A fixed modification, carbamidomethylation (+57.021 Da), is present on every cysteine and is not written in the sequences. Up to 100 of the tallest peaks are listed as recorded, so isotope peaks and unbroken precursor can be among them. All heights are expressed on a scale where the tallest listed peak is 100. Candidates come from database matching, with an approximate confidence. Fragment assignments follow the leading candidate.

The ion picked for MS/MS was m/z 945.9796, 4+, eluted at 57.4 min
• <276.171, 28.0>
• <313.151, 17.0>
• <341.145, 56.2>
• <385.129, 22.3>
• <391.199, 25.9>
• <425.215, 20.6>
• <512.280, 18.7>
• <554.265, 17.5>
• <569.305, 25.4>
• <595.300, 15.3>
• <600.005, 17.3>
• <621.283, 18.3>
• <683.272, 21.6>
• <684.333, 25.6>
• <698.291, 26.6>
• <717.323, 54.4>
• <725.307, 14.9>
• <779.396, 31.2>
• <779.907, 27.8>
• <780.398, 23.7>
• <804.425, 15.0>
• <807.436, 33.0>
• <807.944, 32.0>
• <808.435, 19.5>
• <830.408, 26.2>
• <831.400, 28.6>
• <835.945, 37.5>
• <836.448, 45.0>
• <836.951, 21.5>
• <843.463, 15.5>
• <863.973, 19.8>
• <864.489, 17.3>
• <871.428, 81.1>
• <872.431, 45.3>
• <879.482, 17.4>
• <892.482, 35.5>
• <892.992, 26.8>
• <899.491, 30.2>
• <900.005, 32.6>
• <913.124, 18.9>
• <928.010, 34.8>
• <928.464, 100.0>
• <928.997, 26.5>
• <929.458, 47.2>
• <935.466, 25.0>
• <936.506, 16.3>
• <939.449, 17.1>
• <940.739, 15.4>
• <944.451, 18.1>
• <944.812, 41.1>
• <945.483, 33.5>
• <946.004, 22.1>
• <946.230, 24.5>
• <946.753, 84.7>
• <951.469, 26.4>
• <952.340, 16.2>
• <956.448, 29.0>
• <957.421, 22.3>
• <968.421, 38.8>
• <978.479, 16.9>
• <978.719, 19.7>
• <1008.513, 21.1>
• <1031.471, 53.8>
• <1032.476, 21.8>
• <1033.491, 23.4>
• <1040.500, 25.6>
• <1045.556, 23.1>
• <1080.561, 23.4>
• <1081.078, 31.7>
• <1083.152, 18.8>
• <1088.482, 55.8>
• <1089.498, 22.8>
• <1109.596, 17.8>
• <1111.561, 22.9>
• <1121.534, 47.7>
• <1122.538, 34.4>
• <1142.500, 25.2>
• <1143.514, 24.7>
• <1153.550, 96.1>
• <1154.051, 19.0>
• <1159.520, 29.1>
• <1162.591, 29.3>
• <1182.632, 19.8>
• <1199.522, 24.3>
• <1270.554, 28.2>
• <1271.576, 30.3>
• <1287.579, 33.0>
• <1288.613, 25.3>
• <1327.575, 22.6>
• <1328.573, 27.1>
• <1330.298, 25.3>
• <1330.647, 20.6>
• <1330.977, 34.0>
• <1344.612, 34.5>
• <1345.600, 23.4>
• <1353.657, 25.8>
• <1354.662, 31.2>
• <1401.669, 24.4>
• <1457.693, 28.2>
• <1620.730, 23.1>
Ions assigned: -
Rank 1: no peptide assigned
Measured neutral mass: 3779.889 Da

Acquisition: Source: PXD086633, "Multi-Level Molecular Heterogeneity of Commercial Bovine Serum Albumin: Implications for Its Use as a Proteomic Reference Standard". Sampled organism(s): Bos taurus. Sample details: material: commercial serum albumin preparation; commercial source: Sigma-Aldrich; extract: reduced, carbamidomethylated, trypsin digest. The protease here was trypsin. These are HCD spectra acquired on Q Exactive.